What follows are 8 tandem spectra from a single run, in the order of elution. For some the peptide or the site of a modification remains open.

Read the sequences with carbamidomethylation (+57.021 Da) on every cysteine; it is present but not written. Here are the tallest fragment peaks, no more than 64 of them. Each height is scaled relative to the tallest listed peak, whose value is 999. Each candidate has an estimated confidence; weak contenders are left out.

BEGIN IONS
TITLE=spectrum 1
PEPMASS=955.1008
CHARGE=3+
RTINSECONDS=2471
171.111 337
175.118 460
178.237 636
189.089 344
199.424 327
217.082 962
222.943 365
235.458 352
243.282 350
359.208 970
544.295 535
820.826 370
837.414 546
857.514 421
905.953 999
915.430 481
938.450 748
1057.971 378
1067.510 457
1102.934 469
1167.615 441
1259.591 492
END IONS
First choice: no reliable match
Neutral mass: 2862.281 Da

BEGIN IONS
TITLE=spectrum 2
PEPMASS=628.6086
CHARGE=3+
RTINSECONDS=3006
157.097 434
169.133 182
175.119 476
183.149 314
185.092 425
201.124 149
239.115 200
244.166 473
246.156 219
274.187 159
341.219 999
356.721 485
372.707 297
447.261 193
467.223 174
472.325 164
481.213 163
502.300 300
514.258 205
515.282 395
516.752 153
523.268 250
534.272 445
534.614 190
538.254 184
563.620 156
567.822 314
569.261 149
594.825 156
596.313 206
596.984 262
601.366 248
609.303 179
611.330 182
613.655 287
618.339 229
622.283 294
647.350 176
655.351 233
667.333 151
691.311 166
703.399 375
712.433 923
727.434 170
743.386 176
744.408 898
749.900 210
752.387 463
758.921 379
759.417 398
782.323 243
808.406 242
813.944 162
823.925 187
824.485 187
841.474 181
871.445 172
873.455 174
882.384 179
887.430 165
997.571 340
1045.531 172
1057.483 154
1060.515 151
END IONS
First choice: SPSDLS[Phospho]PES[Phospho]PVLSSPPK
Match confidence: fairly confident, 85%
Lower-ranked matches: SPS[Phospho]DLSPES[Phospho]PVLSSPPK (doubtful, 10%)
Elemental formula: C75H124N18O34P2
Error: +2.0 ppm
Neutral mass: 1882.804 Da
Matched peaks (top candidate): a2 157.097, b2 185.092, y2 244.166, y3 341.219, y9-H3PO4^2 447.261, y5 515.282, b6-H3PO4 569.261, y7 727.434, y8 824.485

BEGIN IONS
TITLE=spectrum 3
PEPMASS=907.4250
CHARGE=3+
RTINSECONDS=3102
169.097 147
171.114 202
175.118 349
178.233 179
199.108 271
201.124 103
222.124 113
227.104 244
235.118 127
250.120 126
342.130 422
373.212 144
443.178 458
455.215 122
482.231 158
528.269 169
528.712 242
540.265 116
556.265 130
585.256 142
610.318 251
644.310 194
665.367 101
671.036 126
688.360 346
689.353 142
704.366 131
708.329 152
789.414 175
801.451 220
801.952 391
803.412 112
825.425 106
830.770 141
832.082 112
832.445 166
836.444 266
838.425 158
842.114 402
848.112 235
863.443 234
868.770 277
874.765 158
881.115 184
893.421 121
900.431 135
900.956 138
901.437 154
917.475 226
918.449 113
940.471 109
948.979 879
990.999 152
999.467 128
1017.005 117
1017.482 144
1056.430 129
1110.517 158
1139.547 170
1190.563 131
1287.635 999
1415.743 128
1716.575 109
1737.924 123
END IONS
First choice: TPEDIST[Phospho]PPEGTKPCLQTPVTSER
Match confidence: leaning, 80%
Lower-ranked matches: TPEDIS[Phospho]TPPEGTKPCLQTPVTSER (doubtful, 10%)
Neutral mass: 2719.253 Da
Matched peaks (top candidate): a2 171.114, y1 175.118, b2 199.108, int. PED 342.130, b4 443.178, int. PEDI 455.215, a5 528.269, b5 556.265, int. PPEGTK 610.318, y11^2 644.310, y6 688.360, y7 789.414, precursor-H3PO4^3 874.765, y8-NH3 900.431, y8-NH3+i 901.437, y8 917.475, y17-NH3^2 940.471, y17^2 948.979, y20^2 1139.547, y10 1190.563, y11 1287.635, y12 1415.743

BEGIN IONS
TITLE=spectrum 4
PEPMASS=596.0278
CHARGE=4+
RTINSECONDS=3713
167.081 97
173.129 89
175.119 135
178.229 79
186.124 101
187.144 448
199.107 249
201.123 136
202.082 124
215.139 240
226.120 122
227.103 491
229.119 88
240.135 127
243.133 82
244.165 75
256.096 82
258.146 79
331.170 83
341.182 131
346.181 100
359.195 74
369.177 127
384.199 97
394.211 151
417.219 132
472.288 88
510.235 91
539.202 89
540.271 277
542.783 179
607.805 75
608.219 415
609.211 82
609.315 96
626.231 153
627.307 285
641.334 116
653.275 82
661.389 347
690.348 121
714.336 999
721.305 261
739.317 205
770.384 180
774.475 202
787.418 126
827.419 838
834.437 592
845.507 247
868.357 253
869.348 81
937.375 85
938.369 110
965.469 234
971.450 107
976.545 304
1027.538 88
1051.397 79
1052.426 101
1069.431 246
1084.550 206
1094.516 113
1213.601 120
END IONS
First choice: RSS[Phospho]AGSLESNVEGSIISSPHMR
Match confidence: tentative, 50%
Lower-ranked matches: RS[Phospho]SAGSLESNVEGSIISSPHMR (tentative, 50%)
Neutral mass: 2380.082 Da
Matched peaks (top candidate): int. SL-CO 173.129, y1 175.119, int. SL 201.123, int. SN 202.082, int. VE 229.119, int. GSL-H2O 240.135, int. LE 243.133, int. GSL 258.146, b4-H3PO4 384.199, b5 539.202, y4 540.271, y10^2 542.783, b6-H2O 608.219, b6 626.231, y5 627.307, b7-H3PO4 641.334, y6 714.336, b14^2 721.305, b7 739.317, b8-H3PO4 770.384, y7 827.419, b8 868.357, b9-H2O 937.375, b9-NH3 938.369, b10-H3PO4 971.450, y9 1027.538, b10 1069.431, y10 1084.550, y11 1213.601
Probably mixed in: TLMALGSVAVTK/2 at m/z 595.85, with b2 215.139, b3 346.181, b4 417.219, y7 661.389, y8 774.475, y9 845.507, y10 976.545

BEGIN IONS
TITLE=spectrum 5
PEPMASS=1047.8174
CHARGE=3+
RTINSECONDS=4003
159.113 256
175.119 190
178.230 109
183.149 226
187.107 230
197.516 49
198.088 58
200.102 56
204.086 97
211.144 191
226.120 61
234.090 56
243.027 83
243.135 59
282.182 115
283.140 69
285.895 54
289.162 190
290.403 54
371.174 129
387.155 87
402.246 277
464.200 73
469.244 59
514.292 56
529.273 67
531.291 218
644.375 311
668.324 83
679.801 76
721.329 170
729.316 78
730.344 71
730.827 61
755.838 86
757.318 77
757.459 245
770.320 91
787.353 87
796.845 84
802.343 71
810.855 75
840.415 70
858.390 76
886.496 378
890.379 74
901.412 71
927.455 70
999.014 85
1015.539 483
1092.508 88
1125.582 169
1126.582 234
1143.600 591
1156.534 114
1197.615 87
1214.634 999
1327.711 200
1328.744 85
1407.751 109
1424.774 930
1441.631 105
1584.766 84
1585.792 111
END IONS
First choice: SVVNS[Phospho]PHHSTQSDTCPLAQEEILEINR
Match confidence: fairly confident, 90%
Elemental formula: C127H206N39O50PS
Error: +2.2 ppm
Neutral mass: 3140.430 Da
Matched peaks: a2 159.113, y1 175.119, int. PL-CO 183.149, b2 187.107, int. AQ 200.102, int. PL 211.144, int. EI 243.135, int. PLA 282.182, y2 289.162, int. CPL 371.174, y3 402.246, b5-H3PO4 469.244, y4 531.291, y5 644.375, int. PLAQEE 668.324, b13-H3PO4^2 679.801, b14-H3PO4^2 730.344, y6 757.459, b14-H2O^2 770.320, b8-H3PO4 840.415, y7 886.496, b9-H3PO4 927.455, y8 1015.539, y9-H2O 1125.582, y9-NH3 1126.582, y9 1143.600, b11-H3PO4 1156.534, y10-NH3 1197.615, y10 1214.634, y11 1327.711, y12-NH3 1407.751, y12 1424.774

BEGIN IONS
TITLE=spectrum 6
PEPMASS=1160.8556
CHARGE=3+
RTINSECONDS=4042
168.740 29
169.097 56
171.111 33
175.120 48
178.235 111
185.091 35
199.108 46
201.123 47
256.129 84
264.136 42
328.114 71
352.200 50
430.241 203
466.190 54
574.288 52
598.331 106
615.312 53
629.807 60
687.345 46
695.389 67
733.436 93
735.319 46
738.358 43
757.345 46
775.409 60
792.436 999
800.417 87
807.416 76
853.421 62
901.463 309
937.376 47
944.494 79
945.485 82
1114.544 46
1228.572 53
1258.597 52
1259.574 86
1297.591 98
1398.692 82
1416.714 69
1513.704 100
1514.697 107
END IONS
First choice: KGTTPSDLTPDDS[Phospho]PLQSFPASPTST[Phospho]PPPAPASR
Match confidence: doubtful, 30%
Lower-ranked matches: KGTTPSDLTPDDS[Phospho]PLQSFPASPTS[Phospho]TPPPAPASR (doubtful, 20%); KGTTPSDLTPDDS[Phospho]PLQSFPASPT[Phospho]STPPPAPASR (doubtful, 15%); KGTTPSDLTPDDS[Phospho]PLQSFPAS[Phospho]PTSTPPPAPASR (doubtful, 10%)
Neutral mass: 3479.545 Da
Matched peaks (top candidate): b2-NH3 169.097, int. TP-CO 171.111, y1 175.120, int. PS 185.091, int. TP 199.108, int. PAS 256.129, int. PDD 328.114, y4 430.241, y6 598.331, y7 695.389, y8-NH3 775.409, y8 792.436, b8 800.417, b9 901.463, b12 1228.572, y12 1258.597, b13-H3PO4 1297.591, y15 1513.704, y15+i 1514.697

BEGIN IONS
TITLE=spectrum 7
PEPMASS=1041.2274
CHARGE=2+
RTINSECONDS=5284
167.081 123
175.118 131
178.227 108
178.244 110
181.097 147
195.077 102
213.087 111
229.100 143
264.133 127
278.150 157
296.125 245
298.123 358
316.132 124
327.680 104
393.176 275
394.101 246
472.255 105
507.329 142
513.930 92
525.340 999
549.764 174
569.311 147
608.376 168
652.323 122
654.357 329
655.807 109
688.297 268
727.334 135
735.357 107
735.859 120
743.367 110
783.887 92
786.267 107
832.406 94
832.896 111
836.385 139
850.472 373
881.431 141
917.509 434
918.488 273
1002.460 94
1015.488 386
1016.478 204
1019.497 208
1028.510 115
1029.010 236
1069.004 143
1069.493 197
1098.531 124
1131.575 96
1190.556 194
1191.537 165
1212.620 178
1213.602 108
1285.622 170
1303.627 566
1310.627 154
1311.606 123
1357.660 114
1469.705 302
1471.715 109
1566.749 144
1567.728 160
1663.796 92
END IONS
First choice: unidentified
Neutral mass: 2080.440 Da

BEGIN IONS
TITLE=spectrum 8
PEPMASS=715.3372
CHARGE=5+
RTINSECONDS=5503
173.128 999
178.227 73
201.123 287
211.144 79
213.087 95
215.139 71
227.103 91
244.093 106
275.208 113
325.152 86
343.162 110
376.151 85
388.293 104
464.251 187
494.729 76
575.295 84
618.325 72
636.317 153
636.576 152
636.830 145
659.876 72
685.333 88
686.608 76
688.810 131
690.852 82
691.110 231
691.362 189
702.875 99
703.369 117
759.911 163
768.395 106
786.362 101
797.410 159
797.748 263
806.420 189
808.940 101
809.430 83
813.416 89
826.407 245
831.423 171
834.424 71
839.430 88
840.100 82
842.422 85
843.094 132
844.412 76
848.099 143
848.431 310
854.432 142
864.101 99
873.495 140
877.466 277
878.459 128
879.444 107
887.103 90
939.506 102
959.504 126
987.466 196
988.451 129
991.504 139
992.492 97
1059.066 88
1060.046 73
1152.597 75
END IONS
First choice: ENVFPGSTTRTFCGTPDY[Phospho]IAPEIIAYQPYGK
Match confidence: doubtful, 30%
Lower-ranked matches: ENVFPGSTTRTFCGT[Phospho]PDYIAPEIIAYQPYGK (doubtful, 10%); ENVFPGS[Phospho]TTRTFCGTPDYIAPEIIAYQPYGK (doubtful, 5%)
Neutral mass: 3571.650 Da
Matched peaks (top candidate): b2 244.093, b3-H2O 325.152, b3 343.162, y4 464.251, y7 826.407, y14-H2O^2 844.412, y8 939.506

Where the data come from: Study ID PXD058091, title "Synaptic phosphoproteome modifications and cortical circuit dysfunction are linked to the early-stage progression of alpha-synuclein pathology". Sample: Mus musculus. Experimental condition: strain: C57; material: sensorimotor cortex homogenate; treatment: monomeric alpha-synuclein (control); time: 3 months post-injection; extract: phosphopeptide enrichment (PolyMAC). The protein sample was treated with trypsin for digestion. Acquisition: HCD on Orbitrap Fusion Lumos.